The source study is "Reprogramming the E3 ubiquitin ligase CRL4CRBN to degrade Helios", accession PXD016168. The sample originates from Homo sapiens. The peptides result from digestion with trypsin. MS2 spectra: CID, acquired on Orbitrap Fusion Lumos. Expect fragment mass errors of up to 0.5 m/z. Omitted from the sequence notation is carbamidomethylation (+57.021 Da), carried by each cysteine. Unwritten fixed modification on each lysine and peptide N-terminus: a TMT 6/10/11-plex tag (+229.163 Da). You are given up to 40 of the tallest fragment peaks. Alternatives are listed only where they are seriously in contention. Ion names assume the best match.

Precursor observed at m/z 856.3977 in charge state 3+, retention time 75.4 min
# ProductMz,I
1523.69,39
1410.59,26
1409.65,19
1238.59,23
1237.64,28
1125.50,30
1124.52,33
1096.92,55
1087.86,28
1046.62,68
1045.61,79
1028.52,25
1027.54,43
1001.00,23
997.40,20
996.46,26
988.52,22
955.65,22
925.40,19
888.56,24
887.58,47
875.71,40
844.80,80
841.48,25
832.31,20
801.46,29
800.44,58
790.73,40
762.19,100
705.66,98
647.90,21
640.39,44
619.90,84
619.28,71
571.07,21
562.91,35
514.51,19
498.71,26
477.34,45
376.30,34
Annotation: 376.30: y1; 640.39: y3; 800.44: y4; 887.58: y5; 988.52: y6; 1045.61: y7; 925.40: b5; 996.46: b6; 498.71: b6²⁺; 1124.52: b7; 562.91: b7²⁺; 1237.64: b8; 647.90: b9²⁺; 1409.65: b10; 705.66: b10²⁺; 762.19: b11²⁺; 790.73: b12²⁺; 1096.92: b17²⁺; 1027.54: y7-H2O; 619.28: b3-H2O; 875.71: b14-H2O²⁺; 955.65: b15-H2O²⁺; 477.34: y2 or b2; 801.46: y4 isotope; 888.56: y5 isotope; 997.40: b6 isotope; 1238.59: b8 isotope
Candidates:
1. CSCCQAQLGDIGTSCYTK (0.99)
Calculated mass: 2566.1690 Da; Precursor error: +0.9 ppm; Protein: LIM domain transcription factor LMO4 (LMO4, P61968); Location: 50-67; Organism: Homo sapiens; Residues whose order the peaks leave open: C1-Q5, Y16-T17